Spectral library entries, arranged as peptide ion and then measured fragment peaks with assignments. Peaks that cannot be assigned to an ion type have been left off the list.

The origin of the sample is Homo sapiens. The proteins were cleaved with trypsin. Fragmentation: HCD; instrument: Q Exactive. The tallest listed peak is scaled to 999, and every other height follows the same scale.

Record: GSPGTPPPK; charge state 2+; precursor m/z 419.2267
117.066 168 a(2)
127.086 141 int. PG-CO
129.102 234 y(1)-H2O
130.086 92 y(1)-NH3
145.060 150 b(2)
147.112 155 y(1)
155.081 203 int. PG
195.112 64 int. PP
219.639 27 y(4)²⁺
226.155 57 y(2)-H2O
238.118 58 int. PGT-H2O
244.165 234 y(2)
256.129 179 int. PGT
261.157 170 y(5)-H2O²⁺
323.208 34 y(3)-H2O
338.194 311 y(7)-H2O²⁺
341.218 360 y(3)
347.199 999 y(7)²⁺
353.181 62 int. PGTP
410.221 27 p-H2O²⁺
438.270 879 y(4)
450.233 100 int. PGTPP
521.306 25 y(5)-H2O
539.318 127 y(5)
547.285 31 int. PGTPPP
578.328 115 y(6)-H2O
596.339 339 y(6)
675.379 51 y(7)-H2O
693.391 289 y(7)
Match probability: 0.99

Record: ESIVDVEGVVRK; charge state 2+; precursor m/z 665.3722
129.102 147 y(1)-H2O
147.112 49 y(1)
173.128 39 int. SI-CO
189.087 53 a(2)
199.071 137 b(2)-H2O
201.123 50 int. SI
215.102 40 int. VD
217.082 197 b(2)
303.213 49 y(2)
312.155 357 b(3)-H2O
328.186 55 int. IVD
330.165 212 b(3)
393.745 42 y(7)²⁺
402.281 60 y(3)
411.223 83 b(4)-H2O
451.257 50 y(8)²⁺
500.791 128 y(9)²⁺
526.249 110 b(5)-H2O
544.259 51 b(5)
557.334 84 y(10)²⁺
558.371 333 y(5)
600.849 51 y(11)²⁺
656.365 142 p-H2O²⁺
687.413 464 y(6)
786.481 381 y(7)
883.498 52 y(8)-H2O
884.489 49 y(8)-NH3
901.507 999 y(8)
1000.575 648 y(9)
1113.660 96 y(10)
Match probability: 0.99

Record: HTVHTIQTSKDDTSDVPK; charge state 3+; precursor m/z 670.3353
110.071 512 Imm-H
129.102 327 y(1)-H2O
130.086 39 y(1)-NH3
147.113 181 y(1)
226.155 197 y(2)-H2O
239.113 328 b(2)
244.165 999 y(2)
279.642 36 b(5)-H2O²⁺
288.648 40 b(5)²⁺
338.182 101 b(3)
343.234 137 y(3)
409.218 102 b(7)²⁺
475.241 36 b(4)
558.276 88 b(5)-H2O
576.287 113 b(5)
646.339 62 y(6)
652.301 118 y(12)-NH3²⁺
660.817 66 y(12)²⁺
664.331 296 p-H2O³⁺
689.371 64 b(6)
767.880 79 y(14)²⁺
799.419 64 b(7)-H2O
817.430 71 b(7)
824.878 194 b(15)-H2O²⁺
833.886 320 b(15)²⁺
836.413 126 y(15)²⁺
874.413 91 b(16)-H2O²⁺
876.389 173 y(8)
883.419 119 b(16)²⁺
885.943 107 y(16)²⁺
936.464 114 y(17)²⁺
987.499 39 b(9)-H2O
1004.484 65 y(9)
1091.520 125 y(10)
1192.569 124 y(11)
1320.622 59 y(12)
Match probability: 0.99